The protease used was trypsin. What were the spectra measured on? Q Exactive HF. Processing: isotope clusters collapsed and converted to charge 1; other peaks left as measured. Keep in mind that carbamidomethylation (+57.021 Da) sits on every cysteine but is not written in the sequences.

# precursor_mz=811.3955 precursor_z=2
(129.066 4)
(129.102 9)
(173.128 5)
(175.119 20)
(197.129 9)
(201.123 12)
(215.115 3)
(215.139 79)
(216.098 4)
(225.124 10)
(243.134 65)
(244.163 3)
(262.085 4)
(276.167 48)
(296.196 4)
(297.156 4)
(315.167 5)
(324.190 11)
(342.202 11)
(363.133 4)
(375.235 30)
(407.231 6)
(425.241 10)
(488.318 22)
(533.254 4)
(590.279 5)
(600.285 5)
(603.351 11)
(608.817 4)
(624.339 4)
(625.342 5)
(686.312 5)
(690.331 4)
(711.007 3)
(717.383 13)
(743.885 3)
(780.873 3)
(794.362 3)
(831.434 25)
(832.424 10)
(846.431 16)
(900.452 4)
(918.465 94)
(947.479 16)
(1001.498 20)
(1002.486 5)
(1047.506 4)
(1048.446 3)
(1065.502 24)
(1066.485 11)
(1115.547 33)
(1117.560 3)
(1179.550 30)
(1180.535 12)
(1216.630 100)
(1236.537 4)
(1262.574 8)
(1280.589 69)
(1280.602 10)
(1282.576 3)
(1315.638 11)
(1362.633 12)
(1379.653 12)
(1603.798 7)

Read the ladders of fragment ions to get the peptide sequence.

The precursor has m/z 811.3955 and charge 2+, which gives a neutral mass of 1620.776 Da.

y ladder, starting at 19.018 for water plus a proton, read from the C-terminus:
y1 175.119: +156.101 = R
y2 276.167: +101.048 = T
y3 375.235: +99.068 = V
y4 488.318: +113.083 = L/I
y5 603.351: +115.033 = D
y6 717.383: +114.032 = N
y7 831.434: +114.051 = N
y8 918.465: +87.031 = S
y9 1065.502: +147.037 = M(+15.99)
y10 1179.550: +114.048 = N
y11 1280.589: +101.039 = T
y12 1379.653: +99.064 = V
Gap from the last y ion to MH+: 242.13 = possibly E + L/I, or K + N

In the b series, reading runs from the N-terminus and begins at a proton (1.007):
b2 243.134: +242.127 = possibly E + L/I, or K + N
b3 342.202: +99.068 = V

What the steps support is [gap 242.127]VTNM(+15.99)SNNDLVTR; they leave the rest open. Read L as L or I.

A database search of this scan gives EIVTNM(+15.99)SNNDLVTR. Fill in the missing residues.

242.127: EI, 242.127 by calculation
Peptide mass: 1620.778 Da (calculated).

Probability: 99%
Fragment ions: 173.128 is internal VT-28; 175.119 is y1; 201.123 is internal VT; 215.139 is a2; 216.098 is internal TN; 225.124 is b2-18; 243.134 is b2; 262.085 is internal NM(+15.99); 276.167 is y2; 297.156 is internal VTN-18; 315.167 is internal VTN; 324.190 is b3-18; 342.202 is b3; 363.133 is internal TNM(+15.99); 375.235 is y3; 425.241 is b4-18; 488.318 is y4; 533.254 is y9^2; 590.279 is y10^2; 603.351 is y5; 686.312 is b6-18; 690.331 is y12^2; 717.383 is y6; 831.434 is y7; 900.452 is y8-18; 918.465 is y8; 1001.498 is y9-64; 1065.502 is y9; 1115.547 is y10-64; 1179.550 is y10; 1262.574 is y11-18; 1280.589 is y11; 1362.633 is y12-17; 1379.653 is y12